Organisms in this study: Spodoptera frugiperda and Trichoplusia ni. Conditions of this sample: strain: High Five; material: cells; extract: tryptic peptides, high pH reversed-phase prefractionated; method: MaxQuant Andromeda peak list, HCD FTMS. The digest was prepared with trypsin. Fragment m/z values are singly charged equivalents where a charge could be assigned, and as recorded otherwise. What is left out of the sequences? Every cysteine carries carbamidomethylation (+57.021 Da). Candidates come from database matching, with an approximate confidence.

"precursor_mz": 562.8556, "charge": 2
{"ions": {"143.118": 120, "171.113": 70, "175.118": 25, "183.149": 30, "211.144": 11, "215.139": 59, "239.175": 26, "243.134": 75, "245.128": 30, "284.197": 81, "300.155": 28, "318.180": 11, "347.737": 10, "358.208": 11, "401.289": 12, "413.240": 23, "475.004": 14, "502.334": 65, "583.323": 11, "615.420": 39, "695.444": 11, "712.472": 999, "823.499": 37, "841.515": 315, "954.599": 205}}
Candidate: GIIEPLTILR
Confidence: near certain, 99%
Other possibilities: nothing close
Theoretical neutral mass: 1123.6965 Da
Mass error: +0.1 ppm
Matched intensity: 94%
Protein: Protein TANC2 isoform X1 (LOC113505309, A0A7E5WT23)
Taxon: Trichoplusia ni
Stretches of unproven order: G1-I2
Marked peaks:
143.118  a2
171.113  b2
175.118  y1
183.149  int PL-CO
211.144  int PL
215.139  int LT
243.134  int IE
284.197  b3
347.737  y6-H2O(2+)
401.289  y3
413.240  b4
502.334  y4
615.420  y5
695.444  y6-NH3
712.472  y6
823.499  y7-H2O
841.515  y7
954.599  y8